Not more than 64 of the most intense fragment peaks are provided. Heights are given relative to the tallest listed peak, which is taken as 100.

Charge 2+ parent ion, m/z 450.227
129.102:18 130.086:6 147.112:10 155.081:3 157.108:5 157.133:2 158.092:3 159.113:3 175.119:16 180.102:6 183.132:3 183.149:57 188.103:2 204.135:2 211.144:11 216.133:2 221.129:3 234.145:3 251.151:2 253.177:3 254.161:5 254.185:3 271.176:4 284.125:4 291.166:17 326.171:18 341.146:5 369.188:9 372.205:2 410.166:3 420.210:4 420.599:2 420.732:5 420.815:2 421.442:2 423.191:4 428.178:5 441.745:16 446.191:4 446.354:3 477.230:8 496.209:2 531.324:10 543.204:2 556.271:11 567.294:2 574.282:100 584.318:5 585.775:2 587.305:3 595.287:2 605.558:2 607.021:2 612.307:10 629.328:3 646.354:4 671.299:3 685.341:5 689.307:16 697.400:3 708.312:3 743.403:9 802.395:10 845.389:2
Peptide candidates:
1. PLDPGEGSK: 99%
PTMs: none
Chemical formula: C38H62N10O15
Organism: Homo sapiens
Measured neutral mass: 898.439 Da
Residues the ladder does not order: none
Labelled peaks: y1-H2O = 129.102, y1-NH3 = 130.086, y1 = 147.112, internal-PG = 155.081, a2 = 183.149, b2 = 211.144, y2-H2O = 216.133, y2 = 234.145, internal-PGE = 284.125, y3 = 291.166, b3 = 326.171, internal-PGEG = 341.146, y4 = 420.210, internal-PGEGS = 428.178, y5 = 477.230, y6-H2O = 556.271, y6 = 574.282, y7-H2O = 671.299, y7 = 689.307, y8 = 802.395

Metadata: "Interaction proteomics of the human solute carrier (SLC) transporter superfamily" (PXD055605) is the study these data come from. The material is from Homo sapiens. Affinity purification–mass spectrometry map of protein interactors for about 400 human solute carrier transporters, each expressed as a doxycycline-inducible strep-HA-tagged bait in HEK 293 cells. This subset holds two biological replicate pulldowns of a single bait, SLC15A3. The digesting enzyme was trypsin. The instrument was Q Exactive, and the fragmentation method was HCD.